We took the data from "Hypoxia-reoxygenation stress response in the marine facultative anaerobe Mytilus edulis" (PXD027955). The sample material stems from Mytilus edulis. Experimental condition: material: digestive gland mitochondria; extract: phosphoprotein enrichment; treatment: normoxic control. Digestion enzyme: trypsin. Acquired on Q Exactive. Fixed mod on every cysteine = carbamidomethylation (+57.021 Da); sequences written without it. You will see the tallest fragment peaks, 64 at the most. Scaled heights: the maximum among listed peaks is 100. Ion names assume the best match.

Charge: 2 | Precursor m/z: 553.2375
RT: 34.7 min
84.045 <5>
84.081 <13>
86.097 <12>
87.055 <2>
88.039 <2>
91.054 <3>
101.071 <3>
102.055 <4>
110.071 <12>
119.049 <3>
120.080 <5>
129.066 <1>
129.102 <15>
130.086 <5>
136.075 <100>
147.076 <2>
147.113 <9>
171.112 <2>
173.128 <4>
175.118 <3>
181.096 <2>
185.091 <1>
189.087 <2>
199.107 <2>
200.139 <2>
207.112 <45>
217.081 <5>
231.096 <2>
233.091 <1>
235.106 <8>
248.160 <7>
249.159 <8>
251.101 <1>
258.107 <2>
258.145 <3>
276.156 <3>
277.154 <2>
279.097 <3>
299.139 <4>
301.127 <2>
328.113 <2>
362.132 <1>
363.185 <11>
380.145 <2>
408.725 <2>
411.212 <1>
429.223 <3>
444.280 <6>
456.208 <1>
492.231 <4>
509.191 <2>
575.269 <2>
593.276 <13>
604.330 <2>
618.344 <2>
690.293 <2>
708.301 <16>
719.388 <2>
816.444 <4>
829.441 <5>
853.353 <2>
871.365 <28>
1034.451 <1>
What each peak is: 147.113: y_1 +K, 276.156: y_2 +E, 363.185: y_3 +S, 492.231: y_4 +E, 593.276: y_5 +T, 708.301: y_6 +D, 871.365: y_7 +Y, 235.106: b_2 +AY, 129.102: y_1-H2O, 130.086: y_1-NH3, 258.145: y_2-H2O, 575.269: y_5-H2O, 690.293: y_6-H2O, 853.353: y_7-H2O, 207.112: a_2, 189.087: int DT-CO, 217.081: int DT, 231.096: int TE, 251.101: int YD-CO, 279.097: int YD, 362.132: int YDT-H2O, 380.145: int YDT, 84.045: Imm-E-H2O, 84.081: Imm-K-NH3, 88.039: Imm-D, 102.055: Imm-E, 136.075: Imm-Y
Candidates: {"AYYDTESEK": "high, 99%"}
Calculated monoisotopic mass: 1104.4611 Da
Precursor error: -0.6 ppm
Explained intensity: 72%
Neutral mass: 1104.460 Da
Order taken from the database: A1-Y2